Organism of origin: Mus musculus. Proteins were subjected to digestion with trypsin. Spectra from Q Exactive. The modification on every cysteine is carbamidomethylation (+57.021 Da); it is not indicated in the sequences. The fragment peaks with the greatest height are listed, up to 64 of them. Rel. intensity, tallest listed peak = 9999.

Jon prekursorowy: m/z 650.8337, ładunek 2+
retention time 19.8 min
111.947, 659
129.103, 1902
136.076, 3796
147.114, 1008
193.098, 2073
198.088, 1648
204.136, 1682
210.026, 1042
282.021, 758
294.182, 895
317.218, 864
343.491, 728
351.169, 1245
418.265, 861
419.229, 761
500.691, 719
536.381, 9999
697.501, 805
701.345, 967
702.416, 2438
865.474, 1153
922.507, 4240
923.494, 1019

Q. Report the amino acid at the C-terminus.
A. Lysine, written K.

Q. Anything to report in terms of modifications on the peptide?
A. Modifications to report: none.

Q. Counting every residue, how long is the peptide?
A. 13 residues long.

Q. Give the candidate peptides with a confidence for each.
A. GTGYGYANVTIGK
Conf.: almost certain

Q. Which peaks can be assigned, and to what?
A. 129.103 = y1-H2O | 136.076 = imm Y | 147.114 = y1 | 198.088 = b3-H2O | 204.136 = y2 | 317.218 = y3 | 418.265 = y4 | 702.416 = y7 | 865.474 = y8 | 922.507 = y9

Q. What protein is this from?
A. Cilia-and flagella-associated protein 96 (Cfap96, Q3U1D9), residues 149 to 161.

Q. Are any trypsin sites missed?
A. Zero.